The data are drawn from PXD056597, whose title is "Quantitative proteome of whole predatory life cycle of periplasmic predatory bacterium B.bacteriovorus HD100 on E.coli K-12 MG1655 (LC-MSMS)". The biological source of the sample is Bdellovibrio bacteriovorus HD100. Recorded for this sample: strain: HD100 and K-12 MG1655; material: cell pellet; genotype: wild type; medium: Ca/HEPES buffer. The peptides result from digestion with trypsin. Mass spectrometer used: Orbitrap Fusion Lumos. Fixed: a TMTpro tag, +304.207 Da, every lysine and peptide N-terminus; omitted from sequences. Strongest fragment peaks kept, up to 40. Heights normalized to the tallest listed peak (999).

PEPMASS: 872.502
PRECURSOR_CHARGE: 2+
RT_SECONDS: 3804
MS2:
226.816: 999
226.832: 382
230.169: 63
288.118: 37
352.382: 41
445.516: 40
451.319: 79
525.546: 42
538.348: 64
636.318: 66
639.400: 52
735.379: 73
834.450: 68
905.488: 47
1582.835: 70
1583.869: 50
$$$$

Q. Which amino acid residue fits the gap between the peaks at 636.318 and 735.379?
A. The residue mass of valine (V) is 99.068, which matches the gap of 99.061.

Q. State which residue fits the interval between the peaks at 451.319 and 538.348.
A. The interval measures 87.029 and matches serine (S), residue mass 87.032.

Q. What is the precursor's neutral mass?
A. Applying (m/z − 1.00728) × 2 yields 1742.989 Da.

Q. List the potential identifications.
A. DSEVVASITSK
Assignment confidence: very high, 99%
Not ruled out: none found

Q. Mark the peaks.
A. y1 +K = 451.319, y2 +S = 538.348, y3 +T = 639.400, b3 +DSE = 636.318, b4 +V = 735.379, b5 +V = 834.450, b6 +A = 905.488